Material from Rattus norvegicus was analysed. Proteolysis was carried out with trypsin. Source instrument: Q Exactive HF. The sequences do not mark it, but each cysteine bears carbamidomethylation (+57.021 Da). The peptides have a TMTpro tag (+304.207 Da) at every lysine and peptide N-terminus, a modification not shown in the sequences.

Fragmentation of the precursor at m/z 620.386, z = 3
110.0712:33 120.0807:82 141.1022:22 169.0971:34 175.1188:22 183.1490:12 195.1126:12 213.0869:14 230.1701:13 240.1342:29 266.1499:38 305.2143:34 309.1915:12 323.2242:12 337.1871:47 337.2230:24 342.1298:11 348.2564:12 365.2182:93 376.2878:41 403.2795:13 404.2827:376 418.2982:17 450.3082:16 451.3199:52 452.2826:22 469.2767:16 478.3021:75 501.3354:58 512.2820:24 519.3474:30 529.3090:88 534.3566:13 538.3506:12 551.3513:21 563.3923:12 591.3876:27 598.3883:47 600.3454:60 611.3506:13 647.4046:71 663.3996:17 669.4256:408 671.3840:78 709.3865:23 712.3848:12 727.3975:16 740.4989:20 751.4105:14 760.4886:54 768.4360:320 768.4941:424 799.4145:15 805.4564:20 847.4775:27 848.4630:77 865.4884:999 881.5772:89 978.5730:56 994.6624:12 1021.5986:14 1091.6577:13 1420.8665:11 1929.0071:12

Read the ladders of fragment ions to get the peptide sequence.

Precursor record: m/z 620.386 | charge 3+ | neutral mass 1858.136 Da.

Take water plus a proton (19.018) as the start and read the y series from the C-terminus:
y1 175.1188: +156.1010 = R
y 529.3090: +354.1902 = an unread stretch
y 600.3454: +71.0364 = A
y 671.3840: +71.0386 = A
y 768.4360: +97.0520 = P
y 865.4884: +97.0524 = P
y 978.5730: +113.0846 = L/I
y 1091.6577: +113.0847 = L/I
Last y ion to whole peptide (MH+): 767.49 = an unread stretch

b series, N-terminal end first, starting from the mass of a proton (1.007):
b1 404.2827: +403.2754 = V with the terminal +304.21
b2 501.3354: +97.0527 = P
b3 598.3883: +97.0529 = P
b4 669.4256: +71.0373 = A
b5 768.4941: +99.0685 = V
b6 881.5772: +113.0831 = L/I
b7 994.6624: +113.0852 = L/I

What the steps support is VPPAVLLPPAA<gap 354.1902>R; they leave the rest open. Each L may be isoleucine.

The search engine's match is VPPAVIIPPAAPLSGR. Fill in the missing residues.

PLSG weighs 354.190, for the gap of 354.1902.
Total: 1858.136 Da calculated, 1858.136 Da from the precursor.

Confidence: secure, 99%
Peak identities: {"175.1188": "y1", "529.3090": "y5", "600.3454": "y6", "671.3840": "y7", "768.4360": "y8", "865.4884": "y9", "978.5730": "y10", "1091.6577": "y11", "404.2827": "b1", "501.3354": "b2", "598.3883": "b3", "669.4256": "b4", "768.4941": "b5", "881.5772": "b6", "994.6624": "b7", "512.2820": "y5-NH3", "751.4105": "y8-NH3", "847.4775": "y9-H2O", "848.4630": "y9-NH3", "376.2878": "a1", "740.4989": "a5", "141.1022": "int PA-CO", "169.0971": "int PA", "195.1126": "int PP", "240.1342": "int PAA", "266.1499": "int PPA", "337.1871": "int PPAA", "365.2182": "int PPAV", "478.3021": "int PPAVI", "591.3876": "int PPAVII", "305.2143": "whole tag"}